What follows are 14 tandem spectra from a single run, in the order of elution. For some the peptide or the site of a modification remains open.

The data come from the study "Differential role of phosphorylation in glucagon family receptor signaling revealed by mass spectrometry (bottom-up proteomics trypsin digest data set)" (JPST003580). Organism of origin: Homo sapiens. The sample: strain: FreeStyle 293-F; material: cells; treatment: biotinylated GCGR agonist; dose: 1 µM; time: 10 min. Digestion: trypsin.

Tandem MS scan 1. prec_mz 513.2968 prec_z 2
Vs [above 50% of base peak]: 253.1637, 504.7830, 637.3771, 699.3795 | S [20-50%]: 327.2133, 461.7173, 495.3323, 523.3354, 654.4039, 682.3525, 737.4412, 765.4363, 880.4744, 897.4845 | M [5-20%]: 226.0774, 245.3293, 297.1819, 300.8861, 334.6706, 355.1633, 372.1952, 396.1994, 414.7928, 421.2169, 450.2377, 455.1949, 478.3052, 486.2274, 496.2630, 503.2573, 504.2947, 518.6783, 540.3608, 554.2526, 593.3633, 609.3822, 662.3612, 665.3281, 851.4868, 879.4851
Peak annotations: b4-H2O^2 at 253.16; b2 at 327.21; y4-NH3 at 486.23; y4 at 503.26; precursor-H2O^2 at 504.29; precursor-NH3^2 at 504.78; b4 at 523.34; a5 at 609.38; b5 at 637.38; y6-NH3 at 682.35; y6 at 699.38; a6 at 737.44; b6 at 765.44; a7 at 851.49; b7 at 879.49
Top hit: [Carbamidomethyl]-LRPVNQNK [leaning]
Measured neutral mass: 1024.579 Da

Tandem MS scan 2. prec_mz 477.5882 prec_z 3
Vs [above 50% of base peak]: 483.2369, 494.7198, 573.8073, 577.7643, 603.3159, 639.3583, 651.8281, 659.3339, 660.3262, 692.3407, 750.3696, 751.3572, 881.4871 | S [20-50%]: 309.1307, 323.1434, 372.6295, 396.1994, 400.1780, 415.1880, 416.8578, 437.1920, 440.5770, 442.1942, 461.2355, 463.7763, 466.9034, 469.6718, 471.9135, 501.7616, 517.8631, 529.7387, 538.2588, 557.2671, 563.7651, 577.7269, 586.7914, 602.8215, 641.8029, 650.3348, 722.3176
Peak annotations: int NGH at 309.13; int GHQ at 323.14; int NGHQ at 437.19; precursor-NH3^3 at 471.91; y9^2 at 573.81; b10-NH3^2 at 577.76; y5 at 639.36; y11-H2O^2 at 650.33; y11^2 at 659.33; y7 at 881.49
Top hit: LNGHQLENH[Carbamidomethyl]ALK [doubtful]
Measured neutral mass: 1429.743 Da

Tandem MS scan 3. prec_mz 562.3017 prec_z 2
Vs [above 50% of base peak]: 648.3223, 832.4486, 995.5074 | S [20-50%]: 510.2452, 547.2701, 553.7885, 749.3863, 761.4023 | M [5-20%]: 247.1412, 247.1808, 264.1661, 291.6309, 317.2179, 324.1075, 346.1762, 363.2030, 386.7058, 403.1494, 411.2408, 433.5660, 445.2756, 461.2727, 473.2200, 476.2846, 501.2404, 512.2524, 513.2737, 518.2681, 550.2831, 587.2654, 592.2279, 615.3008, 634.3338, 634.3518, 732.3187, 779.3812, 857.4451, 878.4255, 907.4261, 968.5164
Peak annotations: a2 at 264.17; b3-NH3 at 346.18; b3 at 363.20; int TGDE at 403.15; y4-NH3 at 473.22; b4 at 476.28; y5 at 547.27; precursor-NH3^2 at 553.79; b6 at 634.35; y6 at 648.32; b7 at 749.39; y7 at 761.40; y8 at 832.45; b8 at 878.43; y9 at 995.51
Top hit: KYALTGDEVK [confident]
Measured neutral mass: 1122.589 Da

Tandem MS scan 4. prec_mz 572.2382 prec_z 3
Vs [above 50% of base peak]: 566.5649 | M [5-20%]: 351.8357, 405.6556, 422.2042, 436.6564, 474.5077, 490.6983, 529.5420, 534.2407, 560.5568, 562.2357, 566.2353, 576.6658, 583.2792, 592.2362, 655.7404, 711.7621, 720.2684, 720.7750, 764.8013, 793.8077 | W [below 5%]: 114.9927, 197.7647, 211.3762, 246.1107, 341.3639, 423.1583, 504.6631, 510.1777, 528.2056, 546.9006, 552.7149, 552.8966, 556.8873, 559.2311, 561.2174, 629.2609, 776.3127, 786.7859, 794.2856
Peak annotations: no ion series assigned
Top hit: unassigned
Measured neutral mass: 1713.693 Da

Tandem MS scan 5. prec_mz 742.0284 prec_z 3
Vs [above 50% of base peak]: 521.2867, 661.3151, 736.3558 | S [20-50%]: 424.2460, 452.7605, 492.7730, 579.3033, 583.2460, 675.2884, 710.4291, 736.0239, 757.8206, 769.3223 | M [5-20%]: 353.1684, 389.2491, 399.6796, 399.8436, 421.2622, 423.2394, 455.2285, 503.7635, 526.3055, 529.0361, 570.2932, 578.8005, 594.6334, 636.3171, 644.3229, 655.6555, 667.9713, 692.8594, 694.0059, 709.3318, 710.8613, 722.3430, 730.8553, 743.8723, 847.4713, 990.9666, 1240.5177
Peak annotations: y3 at 389.25; y7^2 at 424.25; y8^2 at 521.29; y4 at 526.31; y9-NH3^2 at 570.29; y9^2 at 578.80; b6 at 583.25; y10^2 at 636.32; y11^2 at 692.86; y17^3 at 694.01; y6 at 710.43; precursor-H2O^3 at 736.02; precursor-NH3^3 at 736.36; b13^2 at 757.82; b7 at 769.32; y16^2 at 990.97
Top hit: SGVSDHWALDDH[Carbamidomethyl]HALHLTR [doubtful]; alternatively SGVSDHWALDDHH[Carbamidomethyl]ALHLTR [doubtful]; alternatively SGVSDHWALDD[Carbamidomethyl]HHALHLTR [doubtful]
The site of the modification is ambiguous.
Measured neutral mass: 2223.063 Da

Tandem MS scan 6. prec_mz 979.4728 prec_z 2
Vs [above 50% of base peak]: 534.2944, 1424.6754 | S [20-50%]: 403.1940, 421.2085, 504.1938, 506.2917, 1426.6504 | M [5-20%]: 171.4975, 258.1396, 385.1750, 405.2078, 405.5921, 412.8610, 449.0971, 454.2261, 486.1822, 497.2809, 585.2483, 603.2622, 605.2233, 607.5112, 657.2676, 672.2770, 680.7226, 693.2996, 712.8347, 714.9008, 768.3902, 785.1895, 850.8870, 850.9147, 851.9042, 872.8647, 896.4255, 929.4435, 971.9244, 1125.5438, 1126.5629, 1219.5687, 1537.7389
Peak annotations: b3-H2O at 403.19; b3 at 421.21; y4 at 497.28; b4 at 534.29; int PDEEVS at 657.27; y13^2 at 712.83; y7 at 768.39; y15^2 at 850.91; y13 at 1424.68; y14 at 1537.74
Top hit: [Carbamidomethyl]-ISYIPDEEVSSPSPPQR [tentative]
Measured neutral mass: 1956.931 Da

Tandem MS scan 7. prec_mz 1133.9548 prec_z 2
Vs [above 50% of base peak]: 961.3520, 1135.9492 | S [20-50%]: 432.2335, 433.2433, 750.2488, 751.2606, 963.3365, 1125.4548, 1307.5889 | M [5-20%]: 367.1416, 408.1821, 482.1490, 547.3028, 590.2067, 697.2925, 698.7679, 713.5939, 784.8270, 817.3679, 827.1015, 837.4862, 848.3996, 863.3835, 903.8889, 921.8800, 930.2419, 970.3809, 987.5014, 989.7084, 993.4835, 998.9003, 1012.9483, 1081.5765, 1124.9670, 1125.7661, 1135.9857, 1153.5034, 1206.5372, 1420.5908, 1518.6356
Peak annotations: no ion series assigned
Top hit: unassigned
Measured neutral mass: 2265.895 Da

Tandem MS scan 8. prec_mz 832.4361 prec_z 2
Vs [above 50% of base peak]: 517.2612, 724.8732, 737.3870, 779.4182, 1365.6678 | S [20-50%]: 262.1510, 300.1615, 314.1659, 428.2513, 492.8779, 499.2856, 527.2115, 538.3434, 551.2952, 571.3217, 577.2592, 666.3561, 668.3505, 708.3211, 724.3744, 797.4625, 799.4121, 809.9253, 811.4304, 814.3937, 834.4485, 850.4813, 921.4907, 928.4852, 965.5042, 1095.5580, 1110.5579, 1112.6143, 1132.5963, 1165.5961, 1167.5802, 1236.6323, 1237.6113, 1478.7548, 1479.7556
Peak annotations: y2 at 262.15; b3 at 428.25; b4 at 499.29; y5 at 666.36; y6 at 737.39; b7 at 814.39; y7 at 850.48; y8 at 965.50; y10 at 1165.60; y11 at 1236.63; y12 at 1365.67; y13 at 1478.75; y13 isotope at 1479.76
Top hit: [Carbamidomethyl]-KLEAAEDIAYQLSR [fairly confident]
Protein: Prohibitin 1 (PHB1, P35232); Position in protein: 240-253; Organism: Homo sapiens; Measured neutral mass: 1662.858 Da

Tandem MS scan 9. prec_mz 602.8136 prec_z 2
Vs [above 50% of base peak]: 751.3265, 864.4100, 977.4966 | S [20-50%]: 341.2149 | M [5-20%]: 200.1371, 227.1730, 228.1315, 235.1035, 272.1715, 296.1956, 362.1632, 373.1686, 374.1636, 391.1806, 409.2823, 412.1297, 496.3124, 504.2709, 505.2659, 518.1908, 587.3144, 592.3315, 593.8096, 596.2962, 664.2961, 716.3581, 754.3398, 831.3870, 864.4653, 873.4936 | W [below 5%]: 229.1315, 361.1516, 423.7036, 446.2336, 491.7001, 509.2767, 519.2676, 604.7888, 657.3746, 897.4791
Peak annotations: a2 at 200.14; int LL at 227.17; b2 at 228.13; b3 at 341.21; int LSC[Carbamidomethyl] at 361.15; y3-H2O at 373.17; y3 at 391.18; y7-H2O^2 at 423.70; y4 at 504.27; int C[Carbamidomethyl]IED at 518.19; precursor-H2O^2 at 593.81; y5 at 664.30; y6 at 751.33; y7 at 864.41; y8 at 977.50
Top hit: [Carbamidomethyl]-GLLLSC[Carbamidomethyl]IEDK [leaning]
Measured neutral mass: 1203.613 Da

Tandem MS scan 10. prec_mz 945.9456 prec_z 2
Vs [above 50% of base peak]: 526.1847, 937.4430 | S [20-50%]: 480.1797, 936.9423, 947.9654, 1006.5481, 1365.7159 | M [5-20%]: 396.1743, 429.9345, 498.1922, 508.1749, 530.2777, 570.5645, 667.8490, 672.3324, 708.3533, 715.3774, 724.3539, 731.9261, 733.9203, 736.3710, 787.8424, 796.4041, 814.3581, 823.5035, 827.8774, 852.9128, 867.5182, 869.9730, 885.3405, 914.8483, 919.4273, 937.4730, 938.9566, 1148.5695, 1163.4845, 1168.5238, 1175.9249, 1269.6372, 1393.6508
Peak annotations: a4 at 498.19; b4-H2O at 508.17; b4 at 526.18; b13^2 at 787.84; b14-H2O^2 at 814.36; y15^2 at 852.91; b7 at 885.34; precursor-H2O^2 at 936.94; precursor-NH3^2 at 937.44; y9 at 1006.55; b10 at 1168.52; y12 at 1365.72
Top hit: [Carbamidomethyl]-EDSHPFDLGLYNEAVK [doubtful]
Measured neutral mass: 1889.877 Da

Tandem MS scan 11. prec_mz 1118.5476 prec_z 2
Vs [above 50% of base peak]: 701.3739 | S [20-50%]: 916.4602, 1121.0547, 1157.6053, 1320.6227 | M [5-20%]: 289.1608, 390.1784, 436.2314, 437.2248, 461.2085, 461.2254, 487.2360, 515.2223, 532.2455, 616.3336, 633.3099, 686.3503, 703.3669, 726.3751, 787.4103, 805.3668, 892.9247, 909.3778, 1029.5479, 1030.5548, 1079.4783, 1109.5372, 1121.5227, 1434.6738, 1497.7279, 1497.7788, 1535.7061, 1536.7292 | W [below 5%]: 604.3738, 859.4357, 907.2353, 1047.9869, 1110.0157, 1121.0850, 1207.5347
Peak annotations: y2 at 289.16; b3 at 390.18; y3 at 436.23; b4 at 461.21; b5-NH3 at 515.22; b5 at 532.25; b6 at 633.31; y6 at 701.37; y8 at 859.44; b8 at 909.38; y9 at 916.46; y10 at 1029.55; y10 isotope at 1030.55; b10 at 1079.48; precursor-H2O^2 at 1109.54; precursor-NH3^2 at 1110.02; y12 at 1157.61; b12 at 1207.53; b13 at 1320.62; b15 at 1434.67; b16 at 1535.71
Top hit: [Carbamidomethyl]-FGQAATM[Oxidation]EGIGAIGGTPPAFNR [leaning]
Measured neutral mass: 2235.081 Da

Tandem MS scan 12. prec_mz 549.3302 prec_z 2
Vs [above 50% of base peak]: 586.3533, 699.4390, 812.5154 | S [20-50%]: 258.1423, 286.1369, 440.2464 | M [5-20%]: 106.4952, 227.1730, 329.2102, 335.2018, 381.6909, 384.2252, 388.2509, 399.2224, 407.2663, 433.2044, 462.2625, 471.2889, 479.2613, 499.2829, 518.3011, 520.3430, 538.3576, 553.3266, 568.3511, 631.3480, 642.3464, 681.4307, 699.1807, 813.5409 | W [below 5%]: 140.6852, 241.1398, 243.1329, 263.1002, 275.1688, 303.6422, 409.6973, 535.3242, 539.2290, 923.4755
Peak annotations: int LI at 227.17; a2 at 258.14; y2 at 275.17; b2 at 286.14; y3 at 388.25; b3 at 399.22; int PTIQ at 440.25; y4-H2O at 471.29; y5 at 586.35; y6-H2O at 681.43; y6 at 699.44; y7 at 812.52
Top hit: [Carbamidomethyl]-DLILPTIQK [leaning]; alternatively D[Carbamidomethyl]LILPTIQK [doubtful]
The site of the modification is ambiguous.
Measured neutral mass: 1096.646 Da

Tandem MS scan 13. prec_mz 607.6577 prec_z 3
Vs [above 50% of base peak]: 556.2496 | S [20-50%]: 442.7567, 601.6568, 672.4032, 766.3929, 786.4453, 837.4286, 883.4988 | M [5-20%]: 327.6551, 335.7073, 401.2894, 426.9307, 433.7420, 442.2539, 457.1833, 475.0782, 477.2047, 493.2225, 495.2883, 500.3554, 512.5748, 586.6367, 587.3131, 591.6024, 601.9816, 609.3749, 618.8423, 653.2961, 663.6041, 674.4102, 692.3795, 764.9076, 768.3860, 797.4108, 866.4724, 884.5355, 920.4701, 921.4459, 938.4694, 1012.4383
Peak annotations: y3 at 401.29; y8-NH3^2 at 433.74; y8^2 at 442.25; b3 at 457.18; y4 at 500.36; b4 at 556.25; precursor-H2O^3 at 601.66; precursor-NH3^3 at 601.98; b5 at 653.30; y6 at 672.40; b6 at 766.39; y7 at 786.45; b7 at 837.43; y8-NH3 at 866.47; y8 at 883.50; b8-H2O at 920.47; b8 at 938.47
Top hit: FDH[Carbamidomethyl]VPLATPNGDVLIR [tentative]; alternatively [Carbamidomethyl]-FDHVPLATPNGDVLIR [doubtful]; alternatively FD[Carbamidomethyl]HVPLATPNGDVLIR [doubtful]
The site of the modification is ambiguous.
Measured neutral mass: 1819.951 Da

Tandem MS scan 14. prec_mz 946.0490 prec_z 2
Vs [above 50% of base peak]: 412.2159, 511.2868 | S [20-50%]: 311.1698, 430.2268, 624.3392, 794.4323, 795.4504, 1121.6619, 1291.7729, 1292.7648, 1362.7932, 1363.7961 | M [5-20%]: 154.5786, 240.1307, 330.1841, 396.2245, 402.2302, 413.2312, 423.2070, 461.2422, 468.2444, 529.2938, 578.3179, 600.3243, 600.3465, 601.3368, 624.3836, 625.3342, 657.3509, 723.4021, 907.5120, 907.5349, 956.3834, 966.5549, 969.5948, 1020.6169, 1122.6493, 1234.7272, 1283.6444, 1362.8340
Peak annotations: b2-H2O at 240.13; b3-H2O at 311.17; a4 at 402.23; b4-H2O at 412.22; b4 at 430.23; y4 at 468.24; b5-H2O at 511.29; b5 at 529.29; b6 at 600.32; y6 at 624.34; b7 at 657.35; y7 at 723.40; y8 at 794.43; y9 at 907.53; b10-H2O at 966.55; y10 at 1020.62; y11 at 1121.66; y12 at 1234.73; y13 at 1291.77; y14 at 1362.79; y14 isotope at 1363.80
Top hit: [Carbamidomethyl]-VTATVAGLTLLAVGVYSAK [leaning]
Measured neutral mass: 1890.083 Da